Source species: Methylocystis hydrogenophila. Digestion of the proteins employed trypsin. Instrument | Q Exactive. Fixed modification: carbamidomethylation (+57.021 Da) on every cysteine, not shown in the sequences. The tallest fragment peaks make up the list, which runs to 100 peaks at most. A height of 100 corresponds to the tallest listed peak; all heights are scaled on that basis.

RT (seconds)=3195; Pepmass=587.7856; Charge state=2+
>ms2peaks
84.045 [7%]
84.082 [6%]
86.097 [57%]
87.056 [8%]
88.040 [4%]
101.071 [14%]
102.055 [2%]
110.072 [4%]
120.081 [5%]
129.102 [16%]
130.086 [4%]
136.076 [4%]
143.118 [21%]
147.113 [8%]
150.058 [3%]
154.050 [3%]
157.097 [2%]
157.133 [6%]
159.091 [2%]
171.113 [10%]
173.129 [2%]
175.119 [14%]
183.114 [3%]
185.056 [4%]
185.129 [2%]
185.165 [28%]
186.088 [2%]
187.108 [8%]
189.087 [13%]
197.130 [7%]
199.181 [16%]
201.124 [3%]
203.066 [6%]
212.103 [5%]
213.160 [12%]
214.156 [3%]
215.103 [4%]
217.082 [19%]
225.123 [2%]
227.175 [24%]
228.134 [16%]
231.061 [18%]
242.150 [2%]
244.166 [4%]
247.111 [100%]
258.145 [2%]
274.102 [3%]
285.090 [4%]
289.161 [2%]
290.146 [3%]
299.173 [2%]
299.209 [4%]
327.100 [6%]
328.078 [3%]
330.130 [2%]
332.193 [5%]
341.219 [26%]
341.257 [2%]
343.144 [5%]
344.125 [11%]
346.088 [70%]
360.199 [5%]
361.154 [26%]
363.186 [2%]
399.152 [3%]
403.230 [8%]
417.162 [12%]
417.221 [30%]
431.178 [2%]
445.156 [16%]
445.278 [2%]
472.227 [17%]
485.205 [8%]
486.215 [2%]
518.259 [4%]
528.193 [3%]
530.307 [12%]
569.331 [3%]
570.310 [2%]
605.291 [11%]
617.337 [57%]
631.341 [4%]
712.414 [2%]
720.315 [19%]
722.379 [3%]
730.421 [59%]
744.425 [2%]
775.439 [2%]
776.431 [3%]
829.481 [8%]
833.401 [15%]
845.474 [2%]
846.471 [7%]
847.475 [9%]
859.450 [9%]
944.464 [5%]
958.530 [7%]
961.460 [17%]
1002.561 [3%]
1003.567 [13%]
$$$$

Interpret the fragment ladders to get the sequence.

Precursor m/z = 587.7856, charge = 2+, neutral mass = 1173.557 Da.

y fragments, read from the C-terminus, starting with one water and one proton (19.018):
y1 175.119: +156.101 = R
y2 289.161: +114.042 = N
y3 360.199: +71.038 = A
y4 417.221: +57.022 = G
y5 530.307: +113.086 = L/I
y6 617.337: +87.030 = S
y7 730.421: +113.084 = L/I
Final y -> MH+: 444.14 = a stretch that the mass alone does not identify

b fragments, read from the N-terminus, starting with one proton (1.007):
b2 231.061: +230.054 = possibly D + D
b3 346.088: +115.027 = D
b4 445.156: +99.068 = V

The steps fix {230.054}DVLSLGANR, where a mass stands for residues that they leave open. L = Leu or Ile.

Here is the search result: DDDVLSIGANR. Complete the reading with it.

DD weighs 230.054, for the gap of 230.054.
Total: 1173.563 Da calculated, 1173.557 Da from the precursor.

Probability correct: 0.99
Explained peaks: 346.088 -> b3; 730.421 -> y7; 86.097 -> imm L/I; 617.337 -> y6; 417.221 -> y4; 231.061 -> b2; 445.156 -> b4; 175.119 -> y1; 530.307 -> y5; 417.162 -> a4; 87.056 -> imm N; 203.066 -> a2; 360.199 -> y3; 88.040 -> a1; 328.078 -> b3-H2O; 258.145 -> int(SIG); 712.414 -> y7-H2O; 330.130 -> int(DDV); 289.161 -> y2; 242.150 -> int(IGA)